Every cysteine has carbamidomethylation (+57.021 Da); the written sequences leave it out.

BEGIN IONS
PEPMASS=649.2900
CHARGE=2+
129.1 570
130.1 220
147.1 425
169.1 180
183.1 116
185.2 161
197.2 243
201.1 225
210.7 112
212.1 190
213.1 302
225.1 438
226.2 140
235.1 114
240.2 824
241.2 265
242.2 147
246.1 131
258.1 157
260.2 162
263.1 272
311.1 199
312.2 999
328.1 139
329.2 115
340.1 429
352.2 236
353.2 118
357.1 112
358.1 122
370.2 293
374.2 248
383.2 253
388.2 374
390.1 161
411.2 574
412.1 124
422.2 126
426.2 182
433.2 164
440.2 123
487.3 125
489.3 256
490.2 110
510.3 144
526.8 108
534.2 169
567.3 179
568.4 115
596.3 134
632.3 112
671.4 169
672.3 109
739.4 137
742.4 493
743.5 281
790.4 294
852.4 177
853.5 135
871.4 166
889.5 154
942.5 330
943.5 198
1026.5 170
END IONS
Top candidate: EQAEAS(ph)IDNLK, probability 99%
Theoretical neutral mass: 1296.5599 Da; Intensity explained: 39%; Cleavages seen: 5 of 10; Precursor neutral mass: 1296.565 Da; Order not shown by the fragments: E1-Q2, A3-I7
Peak annotations:
| m/z | ion |
|---|---|
| 147.1 | y1 |
| 260.2 | y2 |
| 374.2 | y3 |
| 489.3 | y4 |
| 258.1 | b2 |
| 129.1 | y1-H2O |
| 671.4 | y6-H3PO4 |
| 742.4 | y7-H3PO4 |
| 871.4 | y8-H3PO4 |
| 942.5 | y9-H3PO4 |
| 240.2 | b2-H2O |
| 311.1 | b3-H2O |
| 312.2 | b3-NH3 |
| 440.2 | b4-H2O |
| 490.2 | y4 iso1 |
| 743.5 | y7-H3PO4 iso1 |
| 943.5 | y9-H3PO4 iso1 |

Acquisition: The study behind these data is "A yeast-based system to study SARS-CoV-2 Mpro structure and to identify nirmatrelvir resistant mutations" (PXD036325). Species in the dataset: Saccharomyces cerevisiae and Caenorhabditis elegans. Sample details: strain: BY4741 pdr5 deletion; material: whole-cell lysate; medium: SC-Ura with 2% galactose; time: 6 h galactose induction. Recorded on Orbitrap Fusion Lumos. Fragment m/z values are accurate only to about 0.5.